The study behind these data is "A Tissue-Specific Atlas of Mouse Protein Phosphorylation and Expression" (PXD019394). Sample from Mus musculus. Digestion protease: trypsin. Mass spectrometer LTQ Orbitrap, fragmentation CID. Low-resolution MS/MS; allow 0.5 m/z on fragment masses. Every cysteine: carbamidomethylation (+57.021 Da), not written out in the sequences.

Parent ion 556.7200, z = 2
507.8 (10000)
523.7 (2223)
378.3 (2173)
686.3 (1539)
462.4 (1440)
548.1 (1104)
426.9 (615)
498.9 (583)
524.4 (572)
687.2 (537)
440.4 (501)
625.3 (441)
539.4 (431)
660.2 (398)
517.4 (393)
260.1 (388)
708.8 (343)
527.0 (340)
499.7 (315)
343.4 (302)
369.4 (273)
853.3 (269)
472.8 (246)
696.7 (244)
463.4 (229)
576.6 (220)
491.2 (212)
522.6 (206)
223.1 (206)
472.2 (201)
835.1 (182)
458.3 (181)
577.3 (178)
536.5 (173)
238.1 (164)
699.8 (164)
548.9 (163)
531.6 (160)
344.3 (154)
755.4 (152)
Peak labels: 686.3 -> y5, 853.3 -> y6 +S[+79.9663], 260.1 -> b2 +VC, 687.2 -> b5 +S[+79.9663]PY, 755.4 -> y6-H3PO4, 378.3 -> y6-H3PO4 2+, 507.8 -> prec-H3PO4 2+
Leading candidate: VCS[+79.9663]PYNHR, 98%
PTMs: phosphorylation on S3
Elemental formula: C43H66N15O16PS
Intensity explained: 53%
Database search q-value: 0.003
Protein: E3 ubiquitin-protein ligase Topors (Topors, Q80Z37)
Position in protein: 583-590
Organism: Mus musculus
Precursor neutral mass: 1111.425 Da
Residues the ladder does not order: V1-C2, P4-Y5, N6-R8